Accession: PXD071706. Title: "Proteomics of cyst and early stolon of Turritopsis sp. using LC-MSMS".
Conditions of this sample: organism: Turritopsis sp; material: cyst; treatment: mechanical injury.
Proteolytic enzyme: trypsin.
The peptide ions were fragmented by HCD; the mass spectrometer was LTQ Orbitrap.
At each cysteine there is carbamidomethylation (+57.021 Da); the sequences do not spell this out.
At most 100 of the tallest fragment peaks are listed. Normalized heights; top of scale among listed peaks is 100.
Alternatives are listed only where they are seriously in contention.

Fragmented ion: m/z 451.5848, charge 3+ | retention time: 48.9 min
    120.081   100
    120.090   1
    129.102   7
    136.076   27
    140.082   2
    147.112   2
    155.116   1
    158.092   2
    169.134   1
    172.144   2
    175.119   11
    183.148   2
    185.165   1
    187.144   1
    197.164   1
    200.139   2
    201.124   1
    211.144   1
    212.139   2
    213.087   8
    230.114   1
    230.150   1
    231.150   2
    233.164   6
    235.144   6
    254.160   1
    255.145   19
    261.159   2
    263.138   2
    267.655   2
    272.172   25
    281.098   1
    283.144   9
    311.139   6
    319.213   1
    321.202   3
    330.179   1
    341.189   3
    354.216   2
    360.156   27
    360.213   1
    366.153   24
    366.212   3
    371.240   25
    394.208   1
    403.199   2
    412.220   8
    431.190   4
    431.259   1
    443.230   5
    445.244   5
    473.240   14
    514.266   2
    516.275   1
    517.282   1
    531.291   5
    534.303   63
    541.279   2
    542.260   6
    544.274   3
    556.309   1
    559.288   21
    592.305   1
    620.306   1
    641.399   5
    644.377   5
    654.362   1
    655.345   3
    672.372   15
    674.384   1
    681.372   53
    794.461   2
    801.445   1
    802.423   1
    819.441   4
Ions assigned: 175.119 is y1, 272.172 is y2, 371.240 is y3, 534.303 is y4, 267.655 is y4^2, 681.372 is y5, 341.189 is y5^2, 794.461 is y6, 200.139 is b2, 412.220 is b4, 559.288 is b5, 672.372 is b6, 819.441 is b7, 158.092 is y1-NH3, 254.160 is y2-H2O, 255.145 is y2-NH3, 354.216 is y3-NH3, 517.282 is y4-NH3, 394.208 is b4-H2O, 542.260 is b5-NH3, 654.362 is b6-H2O, 655.345 is b6-NH3, 172.144 is a2, 531.291 is a5, 644.377 is a6, 213.087 is int(PD), 233.164 is int(FL-CO), 235.144 is int(YV-CO), 261.159 is int(FL), 263.138 is int(YV), 283.144 is int(FY-CO), 311.139 is int(FY), 360.156 is int(PDF), 431.190 is int(APDF), 473.240 is int(PDFL), 620.306 is int(PDFLF), 120.081 is immonium F, 136.076 is immonium Y
Suggested sequence: KAPDFLFYVPR
Confidence in the match: 0.99
Modified residues: none | Molecular formula: C67H97N15O15 | Share of listed intensity explained: 84% | Bond coverage: 8 of 10 | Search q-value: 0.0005 | Order not fixed by the main ion series: K1-A2, P3-D4